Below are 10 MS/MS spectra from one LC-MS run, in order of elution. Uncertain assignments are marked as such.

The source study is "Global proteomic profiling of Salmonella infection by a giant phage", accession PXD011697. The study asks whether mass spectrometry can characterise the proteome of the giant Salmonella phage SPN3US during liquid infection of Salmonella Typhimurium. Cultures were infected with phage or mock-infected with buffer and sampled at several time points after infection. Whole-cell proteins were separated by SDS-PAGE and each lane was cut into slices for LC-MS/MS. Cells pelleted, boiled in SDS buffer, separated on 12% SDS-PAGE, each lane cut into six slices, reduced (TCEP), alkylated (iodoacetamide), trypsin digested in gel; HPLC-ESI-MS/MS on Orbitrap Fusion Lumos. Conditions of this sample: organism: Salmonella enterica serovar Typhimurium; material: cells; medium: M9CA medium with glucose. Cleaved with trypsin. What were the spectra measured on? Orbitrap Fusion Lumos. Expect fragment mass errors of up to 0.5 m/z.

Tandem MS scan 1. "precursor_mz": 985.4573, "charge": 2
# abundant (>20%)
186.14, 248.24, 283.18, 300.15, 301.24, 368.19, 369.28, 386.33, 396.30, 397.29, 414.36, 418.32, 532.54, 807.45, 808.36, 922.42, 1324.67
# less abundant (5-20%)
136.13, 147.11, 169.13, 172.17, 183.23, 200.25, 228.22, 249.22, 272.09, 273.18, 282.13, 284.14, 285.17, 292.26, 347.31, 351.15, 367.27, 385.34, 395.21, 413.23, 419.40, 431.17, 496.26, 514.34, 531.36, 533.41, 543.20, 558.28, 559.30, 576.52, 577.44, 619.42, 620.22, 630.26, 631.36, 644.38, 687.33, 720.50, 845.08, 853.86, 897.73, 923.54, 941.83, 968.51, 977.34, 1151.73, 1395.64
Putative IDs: {"QGNIYAGDTQN[+0.9840]STSNAVTK": 0.80, "QGNIYAGDTQNSTSN[+0.9840]AVTK": 0.15}
The fragments leave the site open.
Measured neutral mass: 1968.900 Da
Peak labels, assuming the first:
y1: 147.11
y2: 248.24
y3: 347.31
y4: 418.32
y5: 532.54
y6: 619.42
y7: 720.50
y8: 807.45
y9: 922.42
y11: 1151.73
b2: 186.14
b3: 300.15
b4: 413.23
y5-H2O: 514.34
b2-NH3: 169.13
b3-H2O: 282.13
b3-NH3: 283.18
b4-H2O: 395.21
b4-NH3: 396.30
b5-H2O: 558.28
b5-NH3: 559.30
b6-NH3: 630.26
b7-NH3: 687.33
a3: 272.09
a4: 385.34
y11^2 or b5: 576.52
immonium Y: 136.13
y5 isotope: 533.41
y9 isotope: 923.54

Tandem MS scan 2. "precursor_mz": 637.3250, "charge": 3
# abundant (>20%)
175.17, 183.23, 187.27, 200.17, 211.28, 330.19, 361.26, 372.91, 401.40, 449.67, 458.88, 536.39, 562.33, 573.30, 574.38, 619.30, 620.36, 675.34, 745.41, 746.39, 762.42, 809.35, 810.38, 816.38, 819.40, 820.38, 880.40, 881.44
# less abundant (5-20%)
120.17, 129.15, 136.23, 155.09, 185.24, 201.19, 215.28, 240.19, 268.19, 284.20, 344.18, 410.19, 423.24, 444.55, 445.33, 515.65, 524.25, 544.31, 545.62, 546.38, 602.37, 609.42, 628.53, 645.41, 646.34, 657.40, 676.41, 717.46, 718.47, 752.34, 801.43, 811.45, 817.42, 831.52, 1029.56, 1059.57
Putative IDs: {"RGNFSLSGPLAGDTLTM[+15.9949]R as its M+1 isotope": 0.99}
Measured neutral mass: 1908.953 Da (M+1 peak)
Peak labels:
y1: 175.17
y3: 423.24
y4: 536.39
y6: 752.34
y7: 809.35
y8: 880.40
b5: 562.33
b6: 675.34
b7: 762.42
b8: 819.40
b8^2: 410.19
b9^2: 458.88
b10: 1029.56
y5-H2O: 619.30
b5-H2O: 544.31
b6-H2O: 657.40
b8-H2O: 801.43
a1: 129.15
immonium F: 120.17
b6 isotope: 676.41
y7 isotope: 810.38
b8 isotope: 820.38
y8 isotope: 881.44

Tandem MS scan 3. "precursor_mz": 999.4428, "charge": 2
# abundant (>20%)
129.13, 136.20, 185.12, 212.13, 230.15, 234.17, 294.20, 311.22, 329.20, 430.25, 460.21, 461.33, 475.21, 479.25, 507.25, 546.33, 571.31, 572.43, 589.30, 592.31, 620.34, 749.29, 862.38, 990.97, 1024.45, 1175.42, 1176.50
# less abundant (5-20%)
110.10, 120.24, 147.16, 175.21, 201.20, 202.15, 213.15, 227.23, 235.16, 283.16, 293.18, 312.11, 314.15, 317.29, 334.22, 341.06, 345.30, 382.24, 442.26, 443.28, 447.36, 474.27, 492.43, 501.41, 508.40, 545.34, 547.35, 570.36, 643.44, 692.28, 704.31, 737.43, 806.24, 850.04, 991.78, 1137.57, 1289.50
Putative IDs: not identified
Measured neutral mass: 1996.871 Da

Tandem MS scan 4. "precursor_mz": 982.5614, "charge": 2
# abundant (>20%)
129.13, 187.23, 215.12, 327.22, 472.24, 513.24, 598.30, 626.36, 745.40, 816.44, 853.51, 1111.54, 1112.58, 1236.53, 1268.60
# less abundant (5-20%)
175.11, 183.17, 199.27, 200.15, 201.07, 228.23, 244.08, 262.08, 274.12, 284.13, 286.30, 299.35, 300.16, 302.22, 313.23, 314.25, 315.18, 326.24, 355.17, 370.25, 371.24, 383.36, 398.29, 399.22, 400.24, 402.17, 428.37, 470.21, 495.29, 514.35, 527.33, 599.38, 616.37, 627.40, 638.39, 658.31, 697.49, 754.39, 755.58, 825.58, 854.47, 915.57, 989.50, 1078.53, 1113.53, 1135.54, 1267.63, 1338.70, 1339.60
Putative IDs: {"KVVADIAGVPAQIN[+0.9840]IAEVR": 0.50, "KVVADIAGVPAQ[+0.9840]INIAEVR": 0.40}
The fragments leave the site open.
Measured neutral mass: 1963.108 Da
Peak labels, assuming the first:
y1: 175.11
y2: 274.12
y10: 1111.54
y12: 1267.63
y13: 1338.70
b2: 228.23
b3: 327.22
b4: 398.29
b5: 513.24
b6: 626.36
b7: 697.49
b8: 754.39
b9: 853.51
b5-H2O: 495.29
a2: 200.15
a4: 370.25
a6: 598.30
b6 isotope: 627.40
b9 isotope: 854.47

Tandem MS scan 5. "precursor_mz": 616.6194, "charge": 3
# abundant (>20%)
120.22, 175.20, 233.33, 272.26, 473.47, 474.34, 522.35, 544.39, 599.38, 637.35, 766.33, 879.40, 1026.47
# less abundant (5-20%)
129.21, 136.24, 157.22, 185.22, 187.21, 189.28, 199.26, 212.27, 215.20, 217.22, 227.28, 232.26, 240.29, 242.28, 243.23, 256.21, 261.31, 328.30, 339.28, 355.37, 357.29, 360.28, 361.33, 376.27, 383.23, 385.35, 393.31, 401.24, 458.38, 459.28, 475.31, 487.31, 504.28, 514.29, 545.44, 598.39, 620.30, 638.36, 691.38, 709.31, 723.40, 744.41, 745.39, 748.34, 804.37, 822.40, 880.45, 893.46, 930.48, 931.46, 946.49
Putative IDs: {"TSASQYALFLEDEW[+31.9898]R": 0.45, "TSASQYALFIEDEW[+31.9898]R": 0.45}
I/L variants: identical fragment masses.
Measured neutral mass: 1846.836 Da
Peak labels, assuming the first:
y1: 175.20
y2: 393.31
y3: 522.35
y4: 637.35
y5: 766.33
y6: 879.40
y7: 1026.47
b7: 709.31
b7^2: 355.37
b8: 822.40
y3-H2O: 504.28
y5-H2O: 748.34
b7-H2O: 691.38
a3: 232.26
b6-H2O or y4-NH3: 620.30
immonium F: 120.22
immonium Y: 136.24
y6 isotope: 880.45

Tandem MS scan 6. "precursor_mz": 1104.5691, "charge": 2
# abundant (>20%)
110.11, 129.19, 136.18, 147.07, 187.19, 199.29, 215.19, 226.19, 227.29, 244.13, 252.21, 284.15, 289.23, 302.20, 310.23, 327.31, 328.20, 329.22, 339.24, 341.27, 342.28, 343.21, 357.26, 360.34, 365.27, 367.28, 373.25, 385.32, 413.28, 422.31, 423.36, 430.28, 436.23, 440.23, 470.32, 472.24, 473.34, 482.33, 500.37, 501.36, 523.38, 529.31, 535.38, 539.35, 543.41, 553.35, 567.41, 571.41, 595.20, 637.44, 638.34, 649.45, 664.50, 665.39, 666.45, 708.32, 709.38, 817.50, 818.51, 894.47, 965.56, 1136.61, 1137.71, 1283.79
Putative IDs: {"IITIGSVVGTMGNAGQAN[+0.9840]YAAAK": 0.60, "IITIGSVVGTMGNAGQ[+0.9840]ANYAAAK": 0.35}
The fragments leave the site open.
Measured neutral mass: 2207.124 Da
Peak labels, assuming the first:
y1: 147.07
y3: 289.23
y4: 360.34
y5: 523.38
y9: 894.47
y10: 965.56
y12: 1136.61
b2: 227.29
b3: 328.20
y1-H2O: 129.19
y4-H2O: 342.28
b3-H2O: 310.23
b6-H2O: 567.41
b7-H2O: 666.45
a2: 199.29
immonium Y: 136.18
y12 isotope: 1137.71

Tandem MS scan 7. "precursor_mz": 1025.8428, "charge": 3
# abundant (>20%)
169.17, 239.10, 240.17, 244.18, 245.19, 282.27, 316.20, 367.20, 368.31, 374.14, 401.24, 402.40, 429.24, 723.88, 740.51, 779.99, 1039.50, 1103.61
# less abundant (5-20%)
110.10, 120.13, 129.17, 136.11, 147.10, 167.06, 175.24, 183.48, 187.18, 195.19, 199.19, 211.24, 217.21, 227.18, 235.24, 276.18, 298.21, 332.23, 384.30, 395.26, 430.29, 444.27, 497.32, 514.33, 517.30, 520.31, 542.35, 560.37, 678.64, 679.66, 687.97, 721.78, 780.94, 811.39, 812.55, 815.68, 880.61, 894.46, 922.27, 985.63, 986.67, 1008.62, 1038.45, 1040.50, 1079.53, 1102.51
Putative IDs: {"THQPFGLLHGGASAALAETLGSM[+15.9949]AGYLMTR as its M+1 isotope": 0.90}
Measured neutral mass: 3074.507 Da (M+1 peak)
Peak labels:
y1: 175.24
y2: 276.18
y4: 520.31
y6: 740.51
y7: 811.39
y10: 1102.51
b2: 239.10
b3: 367.20
b8: 894.46
b14^2: 687.97
b16^2: 779.99
b17^2 or y15^2: 815.68
immonium H: 110.10
immonium F: 120.13
immonium Y: 136.11
b3 isotope: 368.31

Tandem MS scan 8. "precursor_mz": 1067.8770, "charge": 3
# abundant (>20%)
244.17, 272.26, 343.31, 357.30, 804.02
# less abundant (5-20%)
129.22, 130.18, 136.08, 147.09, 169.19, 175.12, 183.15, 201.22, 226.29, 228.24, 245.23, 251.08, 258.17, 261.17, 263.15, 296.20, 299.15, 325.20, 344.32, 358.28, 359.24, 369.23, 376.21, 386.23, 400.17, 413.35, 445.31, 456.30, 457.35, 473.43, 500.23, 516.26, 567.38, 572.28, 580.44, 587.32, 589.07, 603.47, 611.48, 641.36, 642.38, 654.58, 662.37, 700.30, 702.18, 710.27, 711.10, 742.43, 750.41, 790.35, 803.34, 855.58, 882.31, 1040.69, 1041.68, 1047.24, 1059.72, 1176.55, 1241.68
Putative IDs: {"HIGPDAAQQQ[+0.9840]EMLNAVGAESLNALTGQIVPK": 0.45, "HIGPDAAQQ[+0.9840]QEMLNAVGAESLNALTGQIVPK": 0.45}
The fragments leave the site open.
Measured neutral mass: 3200.609 Da
Peak labels, assuming the first:
y1: 147.09
y2: 244.17
y3: 343.31
y4: 456.30
y6: 641.36
y7: 742.43
y8: 855.58
y10: 1040.69
b2: 251.08
b6^2: 296.20
b7: 662.37
b8: 790.35
b11: 1176.55
b13^2: 711.10
b15^2: 803.34
y3-H2O: 325.20
y5-NH3: 567.38

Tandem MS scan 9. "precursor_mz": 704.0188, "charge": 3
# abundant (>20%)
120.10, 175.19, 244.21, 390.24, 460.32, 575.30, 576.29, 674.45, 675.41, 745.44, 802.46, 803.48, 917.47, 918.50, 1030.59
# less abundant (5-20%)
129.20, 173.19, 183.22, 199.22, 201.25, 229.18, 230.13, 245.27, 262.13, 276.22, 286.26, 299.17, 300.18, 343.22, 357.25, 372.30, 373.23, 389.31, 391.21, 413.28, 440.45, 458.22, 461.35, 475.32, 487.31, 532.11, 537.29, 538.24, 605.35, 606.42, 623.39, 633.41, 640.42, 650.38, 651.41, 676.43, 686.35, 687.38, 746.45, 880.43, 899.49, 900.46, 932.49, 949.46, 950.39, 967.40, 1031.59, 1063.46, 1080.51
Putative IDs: {"FNQFIN[+0.9840]DSLLDGAVDALTR": 0.50, "FNQ[+0.9840]FINDSLLDGAVDALTR": 0.40, "FN[+0.9840]QFINDSLLDGAVDALTR": 0.05}
The fragments leave the site open.
Measured neutral mass: 2109.035 Da
Peak labels, assuming the first:
y1: 175.19
y2: 276.22
y3: 389.31
y4: 460.32
y5: 575.30
y6: 674.45
y7: 745.44
y8: 802.46
y9: 917.47
y10: 1030.59
b2: 262.13
b3: 390.24
b4: 537.29
b5: 650.38
b7: 880.43
b8: 967.40
b9: 1080.51
b8-H2O: 949.46
b8-NH3: 950.39
y3-NH3 or b3-H2O: 372.30
b3-NH3 or y7^2: 373.23
immonium F: 120.10
y4 isotope: 461.35
y5 isotope: 576.29
y6 isotope: 675.41
y7 isotope: 746.45
y8 isotope: 803.48
y9 isotope: 918.50
y10 isotope: 1031.59

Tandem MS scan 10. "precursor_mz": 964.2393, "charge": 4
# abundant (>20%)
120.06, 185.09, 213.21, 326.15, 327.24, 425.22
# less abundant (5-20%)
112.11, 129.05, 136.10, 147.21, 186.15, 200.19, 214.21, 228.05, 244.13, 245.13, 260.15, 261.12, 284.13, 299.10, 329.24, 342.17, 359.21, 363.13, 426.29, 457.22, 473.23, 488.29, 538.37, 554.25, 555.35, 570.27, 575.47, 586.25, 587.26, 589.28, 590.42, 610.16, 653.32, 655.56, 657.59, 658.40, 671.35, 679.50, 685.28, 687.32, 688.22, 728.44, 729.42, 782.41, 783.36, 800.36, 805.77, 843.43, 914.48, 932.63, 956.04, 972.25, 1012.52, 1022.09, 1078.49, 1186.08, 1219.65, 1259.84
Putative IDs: {"[+42.0106]-AVIVLDENDNVIFSQLVDEITHEPDYDAALNVLK": 0.90}
Measured neutral mass: 3852.928 Da
Peak labels:
y1: 147.21
y2: 260.15
y3: 359.21
y4: 473.23
y5: 586.25
y6^2: 329.24
y7: 728.44
y8: 843.43
y16^2: 914.48
y17^2: 972.25
b3: 326.15
b4: 425.22
b5: 538.37
b6: 653.32
b7: 782.41
y1-H2O: 129.05
y3-NH3: 342.17
a2: 185.09
b2 or b4^2: 213.21
b19^2 or y19^2: 1078.49
y21^2 or b21^2: 1186.08
immonium F: 120.06
immonium Y: 136.10
b4 isotope: 426.29